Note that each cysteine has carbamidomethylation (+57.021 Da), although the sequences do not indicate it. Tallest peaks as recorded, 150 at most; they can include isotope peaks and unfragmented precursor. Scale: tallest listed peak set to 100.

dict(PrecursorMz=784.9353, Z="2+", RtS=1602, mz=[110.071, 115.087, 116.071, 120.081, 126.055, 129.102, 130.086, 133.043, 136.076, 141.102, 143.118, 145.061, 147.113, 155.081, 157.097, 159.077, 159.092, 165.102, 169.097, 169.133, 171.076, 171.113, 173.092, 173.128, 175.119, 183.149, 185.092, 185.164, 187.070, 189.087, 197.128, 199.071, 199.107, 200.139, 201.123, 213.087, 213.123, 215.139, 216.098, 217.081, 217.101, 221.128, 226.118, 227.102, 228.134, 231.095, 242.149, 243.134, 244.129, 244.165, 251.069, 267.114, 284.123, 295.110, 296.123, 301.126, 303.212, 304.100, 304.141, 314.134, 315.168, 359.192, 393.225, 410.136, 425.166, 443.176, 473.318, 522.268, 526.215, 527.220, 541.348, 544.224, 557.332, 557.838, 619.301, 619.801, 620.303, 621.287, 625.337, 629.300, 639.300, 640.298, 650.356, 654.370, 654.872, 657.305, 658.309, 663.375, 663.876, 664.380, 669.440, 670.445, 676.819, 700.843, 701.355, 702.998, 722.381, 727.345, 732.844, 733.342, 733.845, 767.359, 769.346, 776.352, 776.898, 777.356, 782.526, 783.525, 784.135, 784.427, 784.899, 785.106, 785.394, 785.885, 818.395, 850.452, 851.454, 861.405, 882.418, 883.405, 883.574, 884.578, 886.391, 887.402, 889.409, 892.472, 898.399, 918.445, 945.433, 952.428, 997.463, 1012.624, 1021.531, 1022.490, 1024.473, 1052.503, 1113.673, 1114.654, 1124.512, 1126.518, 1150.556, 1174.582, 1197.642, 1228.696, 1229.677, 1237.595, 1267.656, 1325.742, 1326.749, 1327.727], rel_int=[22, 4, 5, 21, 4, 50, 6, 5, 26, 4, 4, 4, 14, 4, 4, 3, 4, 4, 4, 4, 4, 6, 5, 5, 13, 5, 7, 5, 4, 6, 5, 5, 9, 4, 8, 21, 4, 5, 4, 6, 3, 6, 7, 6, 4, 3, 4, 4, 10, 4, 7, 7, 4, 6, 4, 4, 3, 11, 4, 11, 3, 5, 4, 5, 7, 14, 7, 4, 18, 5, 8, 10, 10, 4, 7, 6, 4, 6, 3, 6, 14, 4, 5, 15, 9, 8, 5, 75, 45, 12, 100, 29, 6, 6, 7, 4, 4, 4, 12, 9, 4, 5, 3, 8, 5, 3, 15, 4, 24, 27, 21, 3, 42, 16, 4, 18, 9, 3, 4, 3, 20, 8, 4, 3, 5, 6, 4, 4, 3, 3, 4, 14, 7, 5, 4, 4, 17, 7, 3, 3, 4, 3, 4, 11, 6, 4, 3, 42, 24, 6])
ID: SGVPDTETIPVGLRK - 99%
Molecular formula: C68H117N19O23
Precursor mass error: -0.6 ppm
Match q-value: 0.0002
Protein: EF-hand domain-containing protein (pdam_00003990, A0A3M6TE70)
Position in protein: 127-141
Measured neutral mass: 1567.856 Da
Fragment assignments:
129.102,y1-H2O
130.086,y1-NH3
145.061,b2
147.113,y1
226.118,b3-H2O
244.129,b3
296.123,internal PDT-H2O
303.212,y2
314.134,internal PDT
443.176,internal PDTE
473.318,y4
544.224,internal PDTET
557.332,y10++
557.838,y10++ isotope
654.370,y12-H2O++
654.872,y12-H2O++ isotope
657.305,internal PDTETI
658.309,internal PDTETI isotope
663.375,y12++
663.876,y12++ isotope
664.380,y12++ 2nd isotope
669.440,y6
670.445,y6 isotope
782.526,y7
783.525,y7 isotope
882.418,b9-H2O
883.574,y8
884.578,y8 isotope
1012.624,y9
1113.673,y10
1228.696,y11
1325.742,y12
1326.749,y12 isotope

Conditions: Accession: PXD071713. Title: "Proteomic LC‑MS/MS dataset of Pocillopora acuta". This sample is of Pocillopora acuta origin. The digest was prepared with trypsin. The fragmentation method was HCD, and the measurements were made on Q Exactive HF.